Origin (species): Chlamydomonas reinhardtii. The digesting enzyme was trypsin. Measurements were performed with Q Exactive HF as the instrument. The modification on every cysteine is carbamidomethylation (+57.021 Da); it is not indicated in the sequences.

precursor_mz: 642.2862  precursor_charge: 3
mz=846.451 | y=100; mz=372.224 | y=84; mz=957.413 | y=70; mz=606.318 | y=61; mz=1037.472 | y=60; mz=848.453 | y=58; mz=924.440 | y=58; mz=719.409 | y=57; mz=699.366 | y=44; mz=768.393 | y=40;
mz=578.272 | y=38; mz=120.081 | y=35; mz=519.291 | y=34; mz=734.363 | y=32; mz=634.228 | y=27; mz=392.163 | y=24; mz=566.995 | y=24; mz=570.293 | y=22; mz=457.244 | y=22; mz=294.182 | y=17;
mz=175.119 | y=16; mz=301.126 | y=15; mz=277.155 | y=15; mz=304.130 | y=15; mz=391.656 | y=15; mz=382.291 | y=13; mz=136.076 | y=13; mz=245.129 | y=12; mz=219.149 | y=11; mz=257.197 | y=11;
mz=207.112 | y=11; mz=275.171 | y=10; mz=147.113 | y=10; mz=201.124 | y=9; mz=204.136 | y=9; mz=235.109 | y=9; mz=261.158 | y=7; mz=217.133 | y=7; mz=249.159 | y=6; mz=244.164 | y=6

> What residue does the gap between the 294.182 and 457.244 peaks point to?
Observed 163.062, residue mass 163.063, matched to tyrosine (Y).

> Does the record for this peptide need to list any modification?
Yes, record oxidation on M5.

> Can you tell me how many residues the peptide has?
15 residues in total.

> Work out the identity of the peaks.
846.45 is y6; 699.37 is y5; 120.08 is immonium F; 634.23 is b5; 457.24 is y3; 294.18 is y2; 301.13 is b2; 277.16 is y2-17; 136.08 is immonium Y; 147.11 is y1

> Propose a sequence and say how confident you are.
1) YHEGM(ox)TESQFLEYFK [0.99]
Probably co-isolated: FSSLEISFPAGK/2 at m/z 641.84, with 235.11 is b2; 275.17 is y3; 372.22 is y4; 519.29 is y5; 719.41 is y7; 848.45 is y8